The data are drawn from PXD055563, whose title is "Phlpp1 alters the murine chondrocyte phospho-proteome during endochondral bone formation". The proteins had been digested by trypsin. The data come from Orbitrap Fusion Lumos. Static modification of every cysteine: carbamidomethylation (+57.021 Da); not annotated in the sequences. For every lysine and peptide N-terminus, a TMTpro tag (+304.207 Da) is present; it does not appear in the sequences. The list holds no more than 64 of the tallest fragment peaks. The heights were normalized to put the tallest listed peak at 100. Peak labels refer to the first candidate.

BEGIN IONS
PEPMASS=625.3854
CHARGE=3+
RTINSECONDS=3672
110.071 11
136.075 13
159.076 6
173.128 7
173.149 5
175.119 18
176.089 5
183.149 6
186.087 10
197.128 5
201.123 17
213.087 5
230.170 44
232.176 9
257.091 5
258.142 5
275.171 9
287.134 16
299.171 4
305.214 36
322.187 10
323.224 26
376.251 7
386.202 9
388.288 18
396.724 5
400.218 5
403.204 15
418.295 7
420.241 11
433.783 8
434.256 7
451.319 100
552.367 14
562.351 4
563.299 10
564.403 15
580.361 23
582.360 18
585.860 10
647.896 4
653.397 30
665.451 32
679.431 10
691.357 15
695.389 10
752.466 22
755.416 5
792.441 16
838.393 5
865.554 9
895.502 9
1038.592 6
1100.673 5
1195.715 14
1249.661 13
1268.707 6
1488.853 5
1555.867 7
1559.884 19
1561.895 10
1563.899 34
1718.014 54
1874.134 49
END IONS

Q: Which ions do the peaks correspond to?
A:
mz,ion
451.319,y1
1874.134,prec
305.214,cleaved tag
580.361,y2
1195.715,b5
679.431,y3
895.502,y5
433.783,b2^2
647.896,b6^2
562.351,y2-18
299.171,y5^3

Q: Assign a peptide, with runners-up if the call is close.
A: KELSEVEK, high, 98%